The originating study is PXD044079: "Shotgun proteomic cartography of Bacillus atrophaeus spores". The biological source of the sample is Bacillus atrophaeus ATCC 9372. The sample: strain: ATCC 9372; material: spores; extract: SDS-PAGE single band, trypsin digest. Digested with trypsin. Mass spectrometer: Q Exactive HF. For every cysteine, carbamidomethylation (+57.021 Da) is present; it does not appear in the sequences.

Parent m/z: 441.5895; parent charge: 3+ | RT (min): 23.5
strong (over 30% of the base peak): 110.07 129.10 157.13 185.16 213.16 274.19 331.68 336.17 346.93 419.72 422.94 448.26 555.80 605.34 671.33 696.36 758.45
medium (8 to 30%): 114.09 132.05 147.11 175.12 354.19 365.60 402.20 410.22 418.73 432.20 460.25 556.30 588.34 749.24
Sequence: IVNTHGIKGEVR
Probability: 0.99
Alternatives: n/a
Chemical formula: C57H99N19O17 | Monoisotopic mass: 1321.7466 Da | Share of listed intensity explained: 43% | Bond coverage: 8 of 11 | Precursor neutral mass: 1321.747 Da
Peak labels:
  185.16 a2
  758.45 y7
  555.80 y10²⁺
  448.26 y8²⁺
  274.19 y2
  110.07 imm(H)
  605.34 y11²⁺
  213.16 b2
  175.12 y1
  588.34 y5
  460.25 y4